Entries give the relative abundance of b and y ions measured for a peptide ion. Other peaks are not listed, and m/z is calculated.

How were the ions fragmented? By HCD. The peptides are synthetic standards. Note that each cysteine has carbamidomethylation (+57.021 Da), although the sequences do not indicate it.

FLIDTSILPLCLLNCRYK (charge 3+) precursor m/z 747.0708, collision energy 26
147.113 / 10 y1;
261.160 / 479 b2;
310.176 / 7 y2;
374.244 / 41 b3;
466.277 / 5 y3;
489.271 / 33 b4;
563.778 / 7 y8++;
590.318 / 16 b5;
626.308 / 8 y4;
668.847 / 220 y10++;
677.350 / 12 b6;
725.389 / 207 y11++;
740.351 / 19 y5;
781.931 / 135 y12++;
790.435 / 6 b7;
825.447 / 253 y13++;
853.435 / 16 y6;
875.971 / 376 y14++;
933.484 / 764 y15++;
966.519 / 12 y7;
990.026 / 1000 y16++;
1046.568 / 51 y17++;
1126.550 / 13 y8;
1239.634 / 8 y9;
1336.686 / 167 y10;
1449.771 / 35 y11

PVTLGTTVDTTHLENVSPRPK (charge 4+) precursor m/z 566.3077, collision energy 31
147.113 / 118 y1;
197.128 / 418 b2;
244.166 / 81 y2;
249.163 / 99 y4++;
292.679 / 84 y5++;
298.176 / 271 b3;
392.888 / 20 y10+++;
399.235 / 17 y7++;
400.267 / 25 y3;
411.260 / 68 b4;
426.570 / 15 y11+++;
460.253 / 55 y12+++;
468.282 / 95 b5;
497.319 / 781 y4;
498.595 / 31 y13+++;
520.298 / 24 y9++;
531.618 / 44 y14+++;
569.329 / 100 b6;
584.352 / 458 y5;
588.828 / 127 y10++;
598.983 / 25 y16+++;
612.317 / 116 b12++;
639.352 / 119 y11++;
670.377 / 106 b7;
689.875 / 207 y12++;
733.380 / 145 b14++;
747.389 / 1000 y13++;
790.402 / 210 b15++;
796.923 / 317 y14++;
847.447 / 146 y15++;
884.472 / 30 b9;
897.971 / 44 y16++;
926.482 / 457 y17++;
926.505 / 457 y8;
1039.589 / 50 y9

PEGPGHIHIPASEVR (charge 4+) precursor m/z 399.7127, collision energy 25
175.119 / 61 y1;
227.103 / 44 b2;
245.635 / 28 y4++;
274.187 / 198 y2;
275.805 / 40 b8+++;
288.132 / 23 b6++;
313.500 / 31 b9+++;
329.680 / 692 y6++;
345.851 / 71 b10+++;
369.530 / 54 b11+++;
403.230 / 99 y3;
413.204 / 1000 b8++;
469.746 / 551 b9++;
490.262 / 464 y4;
553.791 / 42 b11++;
561.299 / 257 y5;
575.257 / 28 b6;
658.352 / 271 y6;
688.341 / 108 b7;
825.400 / 103 b8

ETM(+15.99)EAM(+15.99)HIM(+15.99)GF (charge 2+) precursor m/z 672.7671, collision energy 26
166.086 / 404 y1;
223.108 / 1000 y2;
231.098 / 164 b2;
370.143 / 793 y3;
378.133 / 124 b3;
483.227 / 140 y4;
488.199 / 64 b8++;
507.176 / 32 b4;
557.722 / 640 y9++;
561.717 / 270 b9++;
578.213 / 61 b5;
590.228 / 113 b10++;
608.246 / 281 y10++;
620.286 / 493 y5;
767.321 / 738 y6;
838.359 / 925 y7;
862.307 / 130 b7;
967.401 / 867 y8;
975.391 / 190 b8;
1114.437 / 402 y9;
1122.426 / 129 b9

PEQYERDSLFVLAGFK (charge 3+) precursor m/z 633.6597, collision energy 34
147.113 / 794 y1;
227.103 / 842 b2;
268.166 / 17 y5++;
294.181 / 483 y2;
351.203 / 869 y3;
355.161 / 275 b3;
402.188 / 27 b6++;
422.240 / 886 y4;
459.701 / 140 b7++;
503.217 / 286 b8++;
518.225 / 33 b4;
535.324 / 666 y5;
559.759 / 265 b9++;
626.856 / 139 y11++;
634.392 / 342 y6;
647.267 / 14 b5;
682.828 / 182 b11++;
691.377 / 163 y12++;
739.370 / 33 b12++;
772.909 / 451 y13++;
781.461 / 348 y7;
803.368 / 15 b6;
836.938 / 926 y14++;
894.545 / 53 y8;
901.460 / 1000 y15++;
918.395 / 27 b7;
981.577 / 47 y9;
1005.427 / 147 b8;
1096.604 / 55 y10;
1118.511 / 220 b9;
1265.580 / 169 b10;
1364.648 / 102 b11;
1605.791 / 17 b14

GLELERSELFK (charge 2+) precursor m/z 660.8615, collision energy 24
147.113 / 972 y1;
171.113 / 251 b2;
294.181 / 926 y2;
300.155 / 221 b3;
390.224 / 20 y6++;
407.265 / 433 y3;
413.239 / 63 b4;
457.733 / 65 b8++;
511.287 / 351 y8++;
514.275 / 161 b9++;
536.308 / 47 y4;
542.282 / 61 b5;
575.809 / 383 y9++;
587.809 / 79 b10++;
623.340 / 103 y5;
632.351 / 65 y10++;
698.383 / 66 b6;
779.441 / 211 y6;
785.415 / 30 b7;
908.484 / 165 y7;
914.458 / 545 b8;
1021.568 / 138 y8;
1027.542 / 1000 b9;
1150.610 / 138 y9;
1174.610 / 968 b10

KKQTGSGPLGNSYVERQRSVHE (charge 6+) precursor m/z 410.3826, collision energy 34
129.102 / 1000 b2++;
148.060 / 451 y1;
257.197 / 23 b2;
272.166 / 23 b5++;
285.119 / 190 y2;
304.498 / 19 y7+++;
315.682 / 44 b6++;
344.193 / 809 b7++;
347.513 / 17 y8+++;
380.535 / 107 y9+++;
392.719 / 229 b8++;
434.890 / 47 y10+++;
449.261 / 15 b9++;
456.244 / 136 y7++;
463.901 / 187 y11+++;
471.220 / 19 y4;
477.772 / 21 b10++;
501.915 / 91 y12+++;
520.765 / 74 y8++;
520.922 / 255 y13+++;
543.325 / 39 b5;
570.299 / 263 y9++;
578.309 / 55 b12++;
627.321 / 23 y5;
651.831 / 235 y10++;
695.347 / 470 y11++;
752.369 / 56 y12++;
780.879 / 111 y13++

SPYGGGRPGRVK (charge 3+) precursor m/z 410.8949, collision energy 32
147.113 / 15 y1;
185.092 / 91 b2;
413.754 / 40 y8++;
442.265 / 694 y9++;
523.796 / 1000 y10++;
556.357 / 128 y5;
572.323 / 123 y11++

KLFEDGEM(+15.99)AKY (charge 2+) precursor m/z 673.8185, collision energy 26
182.081 / 119 y1;
242.186 / 297 b2;
310.176 / 396 y2;
381.213 / 126 y3;
389.255 / 148 b3;
483.715 / 119 b8++;
518.297 / 107 b4;
528.249 / 89 y4;
553.229 / 42 y9++;
583.282 / 254 b10++;
633.324 / 355 b5;
690.346 / 36 b6;
714.313 / 259 y6;
819.388 / 202 b7;
829.340 / 265 y7;
958.382 / 280 y8;
966.424 / 321 b8;
1037.461 / 1000 b9;
1105.451 / 966 y9;
1165.556 / 72 b10;
1218.535 / 496 y10

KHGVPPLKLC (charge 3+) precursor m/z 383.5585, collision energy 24
162.095 / 3 b3++;
179.048 / 71 y1;
210.617 / 305 y3++;
211.629 / 47 b4++;
260.156 / 352 b5++;
266.161 / 76 b2;
267.159 / 11 y4++;
292.133 / 50 y2;
308.682 / 70 b6++;
315.686 / 101 y5++;
323.183 / 35 b3;
364.212 / 1000 y6++;
420.228 / 222 y3;
422.251 / 427 b4;
429.271 / 8 b8++;
485.813 / 12 b9++;
510.787 / 9 y9++;
519.304 / 57 b5;
533.312 / 181 y4;
630.364 / 625 y5;
727.417 / 133 y6;
729.441 / 17 b7

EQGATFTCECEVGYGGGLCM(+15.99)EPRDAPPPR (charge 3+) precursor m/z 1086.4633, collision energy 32
175.119 / 47 y1;
258.108 / 130 b2;
315.130 / 122 b3;
369.224 / 49 y3;
386.167 / 54 b4;
453.251 / 198 y8++;
466.277 / 348 y4;
487.215 / 54 b5;
537.314 / 1000 y5;
634.283 / 33 b6;
652.341 / 36 y6;
671.306 / 76 y11++;
756.358 / 73 y13++;
784.869 / 124 y14++;
813.380 / 412 y15++;
894.911 / 189 y16++;
905.495 / 225 y8;
923.422 / 833 y17++;
972.956 / 308 y18++;
1037.478 / 145 y19++;
1117.493 / 277 y20++;
1182.014 / 176 y21++;
1262.030 / 325 y22++;
1303.524 / 62 b23++;
1312.553 / 483 y23++;
1386.088 / 215 y24++;
1396.556 / 41 b25++;
1500.641 / 167 y27++

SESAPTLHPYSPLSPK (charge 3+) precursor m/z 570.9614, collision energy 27
147.113 / 10 y1;
217.082 / 462 b2;
244.166 / 94 y2;
271.171 / 2 y5++;
304.114 / 84 b3;
331.198 / 27 y3;
375.151 / 17 b4;
412.201 / 3 b8++;
444.745 / 48 y8++;
513.274 / 51 y9++;
541.334 / 22 y5;
569.816 / 21 y10++;
620.340 / 25 y11++;
628.366 / 15 y6;
668.867 / 703 y12++;
704.385 / 152 y13++;
747.901 / 1000 y14++;
791.430 / 13 y7;
812.422 / 17 y15++;
823.394 / 3 b8;
888.483 / 211 y8;
1025.542 / 53 y9;
1138.625 / 6 y10;
1239.673 / 4 y11;
1336.726 / 3 y12

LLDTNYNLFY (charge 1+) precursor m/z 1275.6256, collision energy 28
227.175 / 57 b2;
329.150 / 119 y2;
342.202 / 101 b3;
443.250 / 87 b4;
557.293 / 221 b5;
720.356 / 521 b6;
834.399 / 616 b7;
947.483 / 1000 b8;
1094.552 / 185 b9

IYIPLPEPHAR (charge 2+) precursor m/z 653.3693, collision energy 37
175.119 / 54 y1;
246.156 / 22 y2;
277.155 / 607 b2;
353.685 / 149 y6++;
383.215 / 8 y3;
390.239 / 15 b3;
410.227 / 19 y7++;
458.754 / 14 y8++;
480.268 / 544 y4;
487.292 / 15 b4;
515.296 / 7 y9++;
609.310 / 31 y5;
706.363 / 676 y6;
819.447 / 69 y7;
916.500 / 1000 y8;
1029.584 / 61 y9;
1192.647 / 13 y10